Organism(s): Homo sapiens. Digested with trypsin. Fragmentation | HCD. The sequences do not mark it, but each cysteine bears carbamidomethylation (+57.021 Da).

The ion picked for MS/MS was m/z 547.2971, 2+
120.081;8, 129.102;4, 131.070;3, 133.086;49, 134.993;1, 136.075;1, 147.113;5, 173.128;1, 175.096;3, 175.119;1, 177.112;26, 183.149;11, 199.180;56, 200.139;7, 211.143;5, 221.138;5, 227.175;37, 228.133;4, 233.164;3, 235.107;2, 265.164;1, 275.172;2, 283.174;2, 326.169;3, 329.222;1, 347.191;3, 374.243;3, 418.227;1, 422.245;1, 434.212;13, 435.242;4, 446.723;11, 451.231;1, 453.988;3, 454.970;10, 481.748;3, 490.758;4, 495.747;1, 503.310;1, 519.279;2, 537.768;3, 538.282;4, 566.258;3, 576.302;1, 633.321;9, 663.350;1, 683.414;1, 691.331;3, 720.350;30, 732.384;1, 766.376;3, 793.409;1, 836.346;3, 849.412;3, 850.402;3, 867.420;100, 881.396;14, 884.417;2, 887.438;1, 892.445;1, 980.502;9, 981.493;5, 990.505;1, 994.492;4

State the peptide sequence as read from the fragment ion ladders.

Charge 2+ and m/z 547.2971 put the neutral mass of the precursor at 1092.580 Da.

Start at 19.018 (water plus a proton) and follow the y series from the C-terminus:
y1 147.113: +128.095 = K
y3 347.191: +200.078 = a gap consistent with A + E
y4 418.227: +71.036 = A
y5 519.279: +101.052 = T
y6 633.321: +114.042 = N
y7 720.350: +87.029 = S
y8 867.420: +147.070 = F
y9 980.502: +113.082 = L/I
Mass difference, last y ion to MH+: 113.08 = L/I

Series: b; read from: N-terminus; start: a proton (1.007):
b2 227.175: +226.168 = a gap consistent with L/I + L/I
b3 374.243: +147.068 = F

Reading, N- to C-terminus: LLFSNTA<gap 200.078>K (unresolved stretches are given as masses). L stands for leucine or isoleucine, which have the same mass.

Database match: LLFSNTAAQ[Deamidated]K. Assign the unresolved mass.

The gap of 200.078 is AQ[Deamidated], calculated 200.080.
The whole peptide comes to 1092.582 Da, against 1092.580 measured.

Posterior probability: 98%
Fragment ions: immonium F 120.08; y1-H2O 129.10; y1 147.11; a2 199.18; b2 227.18; FS internal 235.11; y3 347.19; b3 374.24; y4 418.23; y8++ 434.21; y9-H2O++ 481.75; y9++ 490.76; y5 519.28; y6 633.32; y7 720.35; y8-H2O 849.41; y8 867.42; y9 980.50